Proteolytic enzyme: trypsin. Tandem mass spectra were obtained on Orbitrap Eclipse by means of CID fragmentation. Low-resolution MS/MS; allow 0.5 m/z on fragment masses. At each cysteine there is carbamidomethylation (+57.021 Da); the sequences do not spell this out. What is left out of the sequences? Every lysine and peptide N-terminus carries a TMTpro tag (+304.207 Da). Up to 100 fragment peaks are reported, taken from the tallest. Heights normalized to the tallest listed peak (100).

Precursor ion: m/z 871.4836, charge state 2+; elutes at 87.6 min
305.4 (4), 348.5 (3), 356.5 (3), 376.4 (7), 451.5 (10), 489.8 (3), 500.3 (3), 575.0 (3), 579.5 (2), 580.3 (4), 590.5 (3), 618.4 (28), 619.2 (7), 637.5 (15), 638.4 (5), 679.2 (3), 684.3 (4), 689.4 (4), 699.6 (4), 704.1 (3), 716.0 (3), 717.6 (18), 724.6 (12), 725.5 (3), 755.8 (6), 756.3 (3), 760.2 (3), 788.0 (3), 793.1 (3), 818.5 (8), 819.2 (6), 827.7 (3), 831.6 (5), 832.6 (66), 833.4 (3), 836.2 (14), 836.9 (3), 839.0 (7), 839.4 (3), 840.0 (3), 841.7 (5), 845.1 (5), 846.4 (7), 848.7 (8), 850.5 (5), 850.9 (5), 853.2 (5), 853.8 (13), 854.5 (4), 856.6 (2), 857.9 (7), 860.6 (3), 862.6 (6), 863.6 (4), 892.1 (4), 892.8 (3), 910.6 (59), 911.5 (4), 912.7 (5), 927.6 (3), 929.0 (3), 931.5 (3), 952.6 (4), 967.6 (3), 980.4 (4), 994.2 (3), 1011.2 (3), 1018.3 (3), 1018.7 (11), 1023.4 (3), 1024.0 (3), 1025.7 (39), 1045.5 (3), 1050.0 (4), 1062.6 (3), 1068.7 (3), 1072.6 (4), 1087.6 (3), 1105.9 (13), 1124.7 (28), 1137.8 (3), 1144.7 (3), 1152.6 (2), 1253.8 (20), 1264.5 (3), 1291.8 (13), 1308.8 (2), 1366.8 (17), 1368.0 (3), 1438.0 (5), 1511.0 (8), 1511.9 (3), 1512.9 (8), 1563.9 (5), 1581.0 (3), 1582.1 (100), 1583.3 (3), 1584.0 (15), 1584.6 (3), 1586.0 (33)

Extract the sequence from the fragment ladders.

With a charge of 2+, the precursor at m/z 871.4836 amounts to 1740.953 Da as a neutral molecule.

y series (read from the C-terminus; start 19.018, water plus a proton):
y1 451.5: +432.5 = K(+304.21)
y ion 637.5: +186.0 = a gap that fits W, or A + D, or E + G, or S + V (order open)
y ion 724.6: +87.1 = S
y ion 910.6: +186.0 = W
y ion 1025.7: +115.1 = D
y ion 1124.7: +99.0 = V
y ion 1253.8: +129.1 = E
y ion 1366.8: +113.0 = L/I
The last y ion falls 375.2 short of MH+, which corresponds to A with the terminal +304.21

With a proton (1.007) as the starting point, the b ladder from the N-terminus reads:
b1 376.4: +375.4 = A with the terminal +304.21
b ion 717.6: +341.2 = an open gap
b ion 832.6: +115.0 = D
b ion 1018.7: +186.1 = W
b ion 1105.9: +87.2 = S
b ion 1291.8: +185.9 = a gap that fits W, or A + D, or E + G, or S + V (order open)
The whole peptide (MH+ - H2O) lies 432.1 above the last b ion, matching K(+304.21)

Together the steps give ALEVDWS[185.9]K, with each open stretch written as its mass. I and L are not distinguished.

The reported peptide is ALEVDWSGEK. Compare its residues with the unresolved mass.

Gap 185.9 -> GE (186.064)
Total: 1740.954 Da calculated, 1740.953 Da from the precursor.

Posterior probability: 0.99
Annotation: {"376.4": "b1", "451.5": "y1", "590.5": "a3", "618.4": "b3 or y8-H2O^2+", "637.5": "y3", "638.4": "y3 isotope", "699.6": "b4-H2O", "717.6": "b4", "724.6": "y4", "725.5": "y4 isotope", "832.6": "b5", "910.6": "y5", "911.5": "y5 isotope", "1018.7": "b6", "1025.7": "y6", "1087.6": "b7-H2O", "1105.9": "b7", "1124.7": "y7", "1144.7": "b8-H2O", "1253.8": "y8", "1291.8": "b9", "1366.8": "y9"}